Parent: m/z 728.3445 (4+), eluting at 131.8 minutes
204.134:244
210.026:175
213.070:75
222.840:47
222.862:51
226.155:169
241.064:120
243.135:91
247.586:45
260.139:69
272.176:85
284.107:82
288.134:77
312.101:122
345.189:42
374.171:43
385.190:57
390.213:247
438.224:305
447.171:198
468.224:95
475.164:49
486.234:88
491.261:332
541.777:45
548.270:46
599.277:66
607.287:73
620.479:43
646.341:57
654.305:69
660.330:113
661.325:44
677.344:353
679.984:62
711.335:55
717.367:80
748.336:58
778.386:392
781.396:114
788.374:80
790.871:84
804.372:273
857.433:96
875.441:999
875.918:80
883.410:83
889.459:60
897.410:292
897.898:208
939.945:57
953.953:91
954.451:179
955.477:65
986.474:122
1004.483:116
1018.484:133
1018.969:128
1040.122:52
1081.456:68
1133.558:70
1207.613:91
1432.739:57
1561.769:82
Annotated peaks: y2 +GK 204.13; y3 +W 390.21; y4 +T 491.26; y5 +W 677.34; y6 +T 778.39; y7 +P 875.44; y7++ 438.22; y8 +E 1004.48; b2 +C(+39.99)P 241.06; b3 +A 312.10; b4 +Y 475.16; b13++ 804.37; b14++ +W 897.41; b15++ +L 953.95; b16++ +E 1018.48; y7-H2O 857.43; y8-H2O 986.47; a2 213.07; a3 284.11; a4 447.17; PK internal 226.16; EI internal 243.14; TW-CO internal 260.14; TW internal 288.13; PTW internal 385.19; PTWT internal 486.23; PKEHD internal 607.29; b15++ iso1 954.45
Top hit: C(+39.99)PAYPKEHDQREIWLEPTWTWGK
Conf.: fair

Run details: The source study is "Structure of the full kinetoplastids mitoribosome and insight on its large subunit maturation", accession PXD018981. Species in the dataset: Leishmania tarentolae and Trypanosoma cruzi cruzi. The enzyme used for digestion was trypsin. The measurements were made on Q Exactive.